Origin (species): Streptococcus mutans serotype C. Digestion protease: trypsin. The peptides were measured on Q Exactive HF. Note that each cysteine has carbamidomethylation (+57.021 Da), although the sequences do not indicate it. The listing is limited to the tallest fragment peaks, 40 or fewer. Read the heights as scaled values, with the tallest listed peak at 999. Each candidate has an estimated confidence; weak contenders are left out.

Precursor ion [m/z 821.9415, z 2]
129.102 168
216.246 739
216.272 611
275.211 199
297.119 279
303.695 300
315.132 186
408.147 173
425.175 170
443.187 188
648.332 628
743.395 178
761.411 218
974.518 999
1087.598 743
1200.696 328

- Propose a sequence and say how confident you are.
  ENAQLLNVISGNDKK [0.99]

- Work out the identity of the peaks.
  y1-H2O	129.102
y2	275.211
b3-H2O	297.119
b3	315.132
b4-H2O	425.175
b4	443.187
y6	648.332
y7-H2O	743.395
y7	761.411
y9	974.518
y10	1087.598
y11	1200.696

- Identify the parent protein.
  Glutamyl-tRNA(Gln) amidotransferase subunit A (gatA, Q8DSG5), residues 220 to 234.

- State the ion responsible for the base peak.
  Peak at m/z 974.518, assigned y9: the last 9 residues (NVISGNDKK), charge 1+.

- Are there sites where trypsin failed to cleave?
  Count: 1. Location: after K14.

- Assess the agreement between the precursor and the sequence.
  The calculated m/z is 821.9416, so the error is -0.1 ppm.